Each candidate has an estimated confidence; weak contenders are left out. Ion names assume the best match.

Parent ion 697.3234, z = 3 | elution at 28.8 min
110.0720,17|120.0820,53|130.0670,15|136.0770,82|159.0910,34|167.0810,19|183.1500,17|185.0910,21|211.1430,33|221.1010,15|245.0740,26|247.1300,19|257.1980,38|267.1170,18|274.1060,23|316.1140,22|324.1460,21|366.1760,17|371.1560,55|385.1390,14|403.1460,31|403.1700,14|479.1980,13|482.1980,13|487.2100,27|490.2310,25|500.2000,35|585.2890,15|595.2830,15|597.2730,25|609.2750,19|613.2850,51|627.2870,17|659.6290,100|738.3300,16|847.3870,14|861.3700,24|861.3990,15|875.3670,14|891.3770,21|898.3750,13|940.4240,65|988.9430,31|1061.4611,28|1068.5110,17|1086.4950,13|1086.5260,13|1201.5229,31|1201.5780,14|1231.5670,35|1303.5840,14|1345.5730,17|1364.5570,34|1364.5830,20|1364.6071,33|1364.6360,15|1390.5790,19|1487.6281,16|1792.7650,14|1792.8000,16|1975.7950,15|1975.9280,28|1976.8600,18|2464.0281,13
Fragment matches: y2 (247.13), y4 (490.23), y5 (627.29), y9 (1086.50), y10 (1201.52), y11 (1364.58), y14²⁺ (861.37), y15 (1792.80), y16²⁺ (940.42), y17 (1976.86), y17²⁺ (988.94), y17³⁺ (659.63), b2 (211.14), b6 (613.29), y5-H2O (609.28), y6-H2O (738.33), y9-H2O (1068.51), b6-H2O (595.28), a2 (183.15), a6 (585.29), int. ADE (316.11), int. VEH (366.18), int. PSAD (371.16), int. SADE (403.15), int. PSADE (500.20), Imm-H (110.07), Imm-Y (136.08), Imm-W (159.09)
First choice: LPSADEIYDCKVEHWGLD
Reliability: 0.99
Formula: C93H136N22O31S
Calculated mass: 2088.9463 Da
Precursor error: +1.0 ppm
Backbone bonds with an ion: 11 of 17
Precursor neutral mass: 2088.948 Da

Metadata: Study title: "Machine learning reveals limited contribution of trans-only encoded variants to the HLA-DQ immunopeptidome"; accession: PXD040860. Source organism: Homo sapiens. Recorded for this sample: run type: fraction series; strain: IHW09093; material: HLA-homozygous B lymphoblastoid cells; medium: RPMI with 15% fetal bovine serum and sodium pyruvate; extract: HLA-DQ-bound peptides (SPVL3 antibody affinity eluate); fraction: RP-HPLC fraction 26. Data were acquired on peptides that had not been treated with a protease. Analysis was carried out on TripleTOF 5600.